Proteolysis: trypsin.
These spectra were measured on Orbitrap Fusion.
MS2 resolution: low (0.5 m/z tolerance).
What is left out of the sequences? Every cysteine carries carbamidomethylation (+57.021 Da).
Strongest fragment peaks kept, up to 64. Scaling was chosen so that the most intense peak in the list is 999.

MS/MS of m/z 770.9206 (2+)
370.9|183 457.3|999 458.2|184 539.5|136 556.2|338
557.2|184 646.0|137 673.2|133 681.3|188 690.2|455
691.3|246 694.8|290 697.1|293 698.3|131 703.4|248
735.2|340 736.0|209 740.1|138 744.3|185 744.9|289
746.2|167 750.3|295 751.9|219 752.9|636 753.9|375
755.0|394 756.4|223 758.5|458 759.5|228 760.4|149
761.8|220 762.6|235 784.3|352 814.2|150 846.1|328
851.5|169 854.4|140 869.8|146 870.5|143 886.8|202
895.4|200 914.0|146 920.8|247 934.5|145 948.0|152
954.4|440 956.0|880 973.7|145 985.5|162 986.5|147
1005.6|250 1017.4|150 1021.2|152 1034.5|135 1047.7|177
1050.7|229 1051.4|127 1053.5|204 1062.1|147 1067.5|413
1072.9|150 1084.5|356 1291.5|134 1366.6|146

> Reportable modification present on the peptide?
No, none to report.

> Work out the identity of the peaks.
457.3 is y4; 458.2 is y4 isotope; 556.2 is y5; 761.8 is p-H2O(2+); 784.3 is y7; 954.4 is y9; 985.5 is b10; 1053.5 is y10; 1084.5 is b11; 1366.6 is b14

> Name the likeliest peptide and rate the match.
ESTGLVGLEVVPNAR
ID confidence: 99%

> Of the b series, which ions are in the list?
b10, b11 and b14.